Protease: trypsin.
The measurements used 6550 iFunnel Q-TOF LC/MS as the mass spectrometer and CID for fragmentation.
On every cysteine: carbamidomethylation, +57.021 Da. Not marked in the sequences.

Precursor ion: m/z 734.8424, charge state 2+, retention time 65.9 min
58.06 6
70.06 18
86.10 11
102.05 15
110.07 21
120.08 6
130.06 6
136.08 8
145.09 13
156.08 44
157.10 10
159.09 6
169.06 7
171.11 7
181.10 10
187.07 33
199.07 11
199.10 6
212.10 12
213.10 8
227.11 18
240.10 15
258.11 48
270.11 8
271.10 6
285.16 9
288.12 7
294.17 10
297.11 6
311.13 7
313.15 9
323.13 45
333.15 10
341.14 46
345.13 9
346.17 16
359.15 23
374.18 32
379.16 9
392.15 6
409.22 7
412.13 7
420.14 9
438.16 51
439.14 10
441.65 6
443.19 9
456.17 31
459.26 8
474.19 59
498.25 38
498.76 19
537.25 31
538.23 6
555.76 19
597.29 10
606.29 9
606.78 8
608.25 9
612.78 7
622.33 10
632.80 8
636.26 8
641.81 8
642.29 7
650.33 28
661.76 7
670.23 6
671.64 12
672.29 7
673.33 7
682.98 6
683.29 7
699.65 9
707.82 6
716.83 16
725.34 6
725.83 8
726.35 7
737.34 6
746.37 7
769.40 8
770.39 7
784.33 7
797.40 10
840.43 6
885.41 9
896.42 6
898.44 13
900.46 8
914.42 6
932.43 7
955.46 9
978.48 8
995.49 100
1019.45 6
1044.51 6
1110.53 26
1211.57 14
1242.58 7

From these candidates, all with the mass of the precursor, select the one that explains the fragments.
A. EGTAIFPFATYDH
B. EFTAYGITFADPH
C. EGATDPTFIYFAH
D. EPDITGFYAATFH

C = EGATDPTFIYFAH. In terms of matched b and y ions, the counts are 8 for A, 1 for B, 21 for C and 2 for D.

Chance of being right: 99%
Explained peaks: P immonium at 70.06, L/I immonium at 86.10, H immonium at 110.07, F immonium at 120.08, Y immonium at 136.08, y1 at 156.08, b2-H2O at 169.06, b2 at 187.07, y2 at 227.11, b3-H2O at 240.10, b3 at 258.11, b4-H2O at 341.14, b4 at 359.15, y3 at 374.18, b5-H2O at 456.17, internal PTFI at 459.26, b5 at 474.19, y8++ at 498.25, y4 at 537.25, y9++ at 555.76, y10-H2O++ at 597.29, y10++ at 606.29, y11-H2O++ at 632.80, y11++ at 641.81, y5 at 650.33, b7 at 672.29, prec-H2O++ at 725.83, y6 at 797.40, y7 at 898.44, b9-H2O at 914.42, b9 at 932.43, y8 at 995.49, y9 at 1110.53, y10 at 1211.57, b11 at 1242.58